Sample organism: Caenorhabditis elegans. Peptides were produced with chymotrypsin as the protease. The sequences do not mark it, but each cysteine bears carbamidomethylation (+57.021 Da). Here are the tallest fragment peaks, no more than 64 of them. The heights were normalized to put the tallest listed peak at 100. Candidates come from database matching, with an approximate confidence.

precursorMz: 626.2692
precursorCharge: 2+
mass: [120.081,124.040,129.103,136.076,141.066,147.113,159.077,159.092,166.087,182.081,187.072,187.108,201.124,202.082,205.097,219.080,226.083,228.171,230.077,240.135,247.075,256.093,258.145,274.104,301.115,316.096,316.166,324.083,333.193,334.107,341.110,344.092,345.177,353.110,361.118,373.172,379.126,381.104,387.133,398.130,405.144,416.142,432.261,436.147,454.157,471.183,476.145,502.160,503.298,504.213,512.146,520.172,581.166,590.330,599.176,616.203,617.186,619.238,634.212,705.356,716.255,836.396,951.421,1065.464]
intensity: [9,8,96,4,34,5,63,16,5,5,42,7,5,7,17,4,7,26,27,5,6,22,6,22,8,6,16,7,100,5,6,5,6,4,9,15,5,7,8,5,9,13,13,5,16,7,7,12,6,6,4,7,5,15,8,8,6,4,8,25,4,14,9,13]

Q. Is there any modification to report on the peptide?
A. No reportable modification.

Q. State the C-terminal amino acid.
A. W, tryptophan.

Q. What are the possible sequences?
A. {"GENDMDSAVKW": 0.99}

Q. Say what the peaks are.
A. 333.193 -> y2, 159.077 -> a2, 187.072 -> b2, 230.077 -> internal ND, 228.171 -> internal VK, 705.356 -> y6, 256.093 -> internal DSA-H2O, 274.104 -> internal DSA, 205.097 -> y1, 159.092 -> W immonium, 316.166 -> y2-NH3, 590.330 -> y5, 373.172 -> internal DSAV, 836.396 -> y7, 1065.464 -> y9, 416.142 -> b4, 432.261 -> y3, 951.421 -> y8, 361.118 -> internal NDM, 405.144 -> internal MDSA, 301.115 -> b3, 476.145 -> internal NDMD, 202.082 -> internal ND-CO, 258.145 -> internal SAV, 247.075 -> internal DM, 503.298 -> y4, 316.096 -> internal MDS-H2O, 240.135 -> internal SAV-H2O, 398.130 -> b4-H2O, 334.107 -> internal MDS, 219.080 -> internal DM-CO

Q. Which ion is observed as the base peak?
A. Peak m/z 333.193 -> y2: the last 2 residues (KW), charge 1+.

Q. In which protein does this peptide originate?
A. Elongation factor Ts, mitochondrial (tsfm-1, Q20819), residues 52 to 62.

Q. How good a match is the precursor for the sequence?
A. Theory gives m/z 626.2692; the error is then +0.1 ppm.

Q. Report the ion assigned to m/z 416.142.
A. Peak m/z 416.142 -> b4: the first 4 residues (GEND), charge 1+.